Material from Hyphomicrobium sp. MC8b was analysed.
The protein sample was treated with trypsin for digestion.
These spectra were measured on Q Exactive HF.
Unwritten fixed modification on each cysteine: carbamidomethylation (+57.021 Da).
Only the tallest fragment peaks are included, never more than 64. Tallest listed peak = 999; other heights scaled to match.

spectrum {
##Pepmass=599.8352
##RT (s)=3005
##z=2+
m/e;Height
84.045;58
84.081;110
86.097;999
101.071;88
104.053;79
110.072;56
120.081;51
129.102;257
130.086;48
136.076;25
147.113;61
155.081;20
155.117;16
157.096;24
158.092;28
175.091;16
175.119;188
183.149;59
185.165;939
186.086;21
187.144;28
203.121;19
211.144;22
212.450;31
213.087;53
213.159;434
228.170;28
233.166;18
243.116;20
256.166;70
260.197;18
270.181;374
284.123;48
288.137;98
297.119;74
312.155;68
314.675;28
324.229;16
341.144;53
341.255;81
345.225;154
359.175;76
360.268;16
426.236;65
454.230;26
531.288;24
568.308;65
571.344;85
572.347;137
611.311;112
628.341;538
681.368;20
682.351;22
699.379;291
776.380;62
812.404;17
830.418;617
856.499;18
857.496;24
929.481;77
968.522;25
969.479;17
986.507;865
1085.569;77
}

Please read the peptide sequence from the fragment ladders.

Precursor m/z 599.8352, charge 2+, neutral mass 1197.656 Da.

y fragments, read from the C-terminus, starting with one water and one proton (19.018):
y1 175.119: +156.101 = R
y3 345.225: +170.106 = a gap consistent with A + V, or G + L/I
y(n) 531.288: +186.063 = a gap consistent with W, or A + D, or E + G
y(n) 628.341: +97.053 = P
y(n) 699.379: +71.038 = A
y(n) 830.418: +131.039 = M
y(n) 929.481: +99.063 = V
y(n) 986.507: +57.026 = G
y(n) 1085.569: +99.062 = V
Intact peptide (MH+) less the final y ion: 113.09 = L/I

b series, N-terminal residue first, counted from a proton (1.007):
b2 213.159: +212.152 = a gap consistent with L/I + V
b3 270.181: +57.022 = G

These steps get as far as LVGVMAP<186.063><170.106>R, leaving the gaps open. I and L are not distinguished.

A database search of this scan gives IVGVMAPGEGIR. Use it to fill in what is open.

Gap 186.063 -> GE (186.064)
Gap 170.106 -> GI (170.106)
Peptide mass: 1197.654 Da (calculated).

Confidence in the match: 99%
Annotation:
E-H2O immonium	84.045
L/I immonium	86.097
M immonium	104.053
int VG-CO	129.102
int PG	155.081
int VG	157.096
y1-NH3	158.092
y1	175.119
a2	185.165
b2	213.159
int VGV	256.166
b3	270.181
int PGE	284.123
int GVM	288.137
y6^2	314.675
int PGEG	341.144
y3	345.225
int GVMA	359.175
int PGEGI	454.230
y5	531.288
y6-NH3	611.311
y6	628.341
y7-H2O	681.368
y7-NH3	682.351
y7	699.379
y8-H2O	812.404
y8	830.418
y9	929.481
y10-NH3	969.479
y10	986.507
y11	1085.569